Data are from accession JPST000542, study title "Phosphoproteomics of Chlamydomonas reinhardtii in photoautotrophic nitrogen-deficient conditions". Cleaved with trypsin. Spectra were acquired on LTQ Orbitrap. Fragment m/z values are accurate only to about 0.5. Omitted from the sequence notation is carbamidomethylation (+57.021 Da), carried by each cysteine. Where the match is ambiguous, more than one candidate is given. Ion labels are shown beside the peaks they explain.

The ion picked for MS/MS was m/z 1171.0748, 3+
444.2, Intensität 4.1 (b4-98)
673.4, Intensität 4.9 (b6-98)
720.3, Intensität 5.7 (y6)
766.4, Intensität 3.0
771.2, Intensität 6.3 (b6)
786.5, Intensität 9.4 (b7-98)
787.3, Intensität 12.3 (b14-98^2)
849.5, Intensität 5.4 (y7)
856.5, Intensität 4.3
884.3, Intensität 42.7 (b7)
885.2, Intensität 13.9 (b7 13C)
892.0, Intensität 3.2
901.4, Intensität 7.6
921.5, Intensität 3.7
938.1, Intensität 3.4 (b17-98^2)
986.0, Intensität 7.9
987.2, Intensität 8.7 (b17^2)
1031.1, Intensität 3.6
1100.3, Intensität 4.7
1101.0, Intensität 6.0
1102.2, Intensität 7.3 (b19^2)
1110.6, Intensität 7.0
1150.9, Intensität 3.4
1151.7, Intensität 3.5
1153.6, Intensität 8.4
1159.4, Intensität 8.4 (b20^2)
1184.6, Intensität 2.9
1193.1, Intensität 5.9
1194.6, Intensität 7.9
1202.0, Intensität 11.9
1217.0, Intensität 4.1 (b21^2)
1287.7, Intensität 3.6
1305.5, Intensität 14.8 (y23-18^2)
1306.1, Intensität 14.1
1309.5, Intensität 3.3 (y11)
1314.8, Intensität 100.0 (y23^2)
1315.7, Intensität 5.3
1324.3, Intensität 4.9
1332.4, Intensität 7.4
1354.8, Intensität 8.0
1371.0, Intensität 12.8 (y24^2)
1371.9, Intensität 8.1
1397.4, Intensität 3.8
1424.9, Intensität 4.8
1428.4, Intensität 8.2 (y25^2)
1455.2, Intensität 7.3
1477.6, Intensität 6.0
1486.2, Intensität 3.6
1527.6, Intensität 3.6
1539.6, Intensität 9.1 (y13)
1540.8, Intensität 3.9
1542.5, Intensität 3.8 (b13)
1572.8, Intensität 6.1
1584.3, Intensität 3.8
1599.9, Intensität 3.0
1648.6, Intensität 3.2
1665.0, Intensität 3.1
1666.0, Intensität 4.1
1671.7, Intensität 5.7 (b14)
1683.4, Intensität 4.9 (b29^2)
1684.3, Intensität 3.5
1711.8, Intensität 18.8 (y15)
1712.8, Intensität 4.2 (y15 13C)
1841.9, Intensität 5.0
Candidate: RM[Oxidation]GT[Phospho]NDLPETTDDEEGDDDDDDDEDEEEAK, 0.99
Mods: oxidation on M2 and phosphorylation on T4 | Molecular formula: C130H196N35O75PS | Monoisotopic mass: 3510.2057 Da | Precursor error: -0.9 ppm | Bonds covered: 13 of 29 | Residues the ladder does not order: R1-N5, P8-D13, G16-D17, D25-A29